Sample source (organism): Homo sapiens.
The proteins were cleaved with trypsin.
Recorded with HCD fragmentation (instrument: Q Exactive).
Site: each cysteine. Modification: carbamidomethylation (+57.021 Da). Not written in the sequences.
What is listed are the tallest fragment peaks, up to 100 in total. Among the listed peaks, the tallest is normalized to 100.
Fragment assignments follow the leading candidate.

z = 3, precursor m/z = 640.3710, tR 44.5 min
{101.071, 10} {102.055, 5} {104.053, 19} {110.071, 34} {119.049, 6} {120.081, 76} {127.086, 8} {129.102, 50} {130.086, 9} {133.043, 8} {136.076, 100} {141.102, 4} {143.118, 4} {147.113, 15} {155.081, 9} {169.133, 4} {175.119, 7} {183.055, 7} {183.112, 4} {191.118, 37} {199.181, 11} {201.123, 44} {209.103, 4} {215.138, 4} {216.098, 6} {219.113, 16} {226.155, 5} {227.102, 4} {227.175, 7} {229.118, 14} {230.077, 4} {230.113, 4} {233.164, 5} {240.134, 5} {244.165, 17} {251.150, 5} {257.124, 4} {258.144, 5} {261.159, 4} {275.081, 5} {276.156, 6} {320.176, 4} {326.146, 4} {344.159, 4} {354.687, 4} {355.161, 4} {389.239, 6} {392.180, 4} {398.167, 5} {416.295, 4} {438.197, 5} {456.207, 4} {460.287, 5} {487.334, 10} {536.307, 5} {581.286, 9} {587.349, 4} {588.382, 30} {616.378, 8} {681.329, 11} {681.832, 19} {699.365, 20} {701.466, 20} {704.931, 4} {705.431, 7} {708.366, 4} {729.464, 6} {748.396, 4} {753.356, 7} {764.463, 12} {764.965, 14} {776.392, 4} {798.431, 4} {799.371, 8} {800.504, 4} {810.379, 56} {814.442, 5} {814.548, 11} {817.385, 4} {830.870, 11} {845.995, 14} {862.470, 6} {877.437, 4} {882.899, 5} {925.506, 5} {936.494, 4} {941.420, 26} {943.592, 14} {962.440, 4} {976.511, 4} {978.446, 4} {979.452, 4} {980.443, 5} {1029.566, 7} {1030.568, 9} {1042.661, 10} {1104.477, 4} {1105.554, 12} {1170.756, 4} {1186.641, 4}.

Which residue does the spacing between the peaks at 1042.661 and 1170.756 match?
Here the gap is 128.095, a match for lysine (K) with its residue mass of 128.095.

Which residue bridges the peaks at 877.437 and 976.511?
Here the gap is 99.074, a match for valine (V) with its residue mass of 99.068.

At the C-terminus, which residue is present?
Lysine (K).

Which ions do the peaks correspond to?
y1 147.113
y3 416.295
y4 487.334
y5 588.382
y6 701.466
y7 814.548
y8 943.592
y9 1042.661
y10 1170.756
y13 2+ 764.463
y14 2+ 845.995
b2 229.118
b3 392.180
b7 877.437
b8 976.511
b9 1105.554
y1-H2O 129.102
y1-NH3 130.086
y12-H2O 2+ 704.931
y12-NH3 2+ 705.431
b12-NH3 2+ 708.366
a2 201.123
immonium Q 101.071
immonium E 102.055
immonium Y 136.076
y13 2+ 13C 764.965

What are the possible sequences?
DLYTQQKVEILTALRK (confidence 99%)

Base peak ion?
At m/z 136.076 the ion is immonium Y, which denotes the immonium ion of tyrosine.

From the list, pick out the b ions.
b2, b3, b7, b8 and b9.

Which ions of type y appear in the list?
y1, y3, y4, y5, y6, y7, y8, y9, y10, y13 and y14.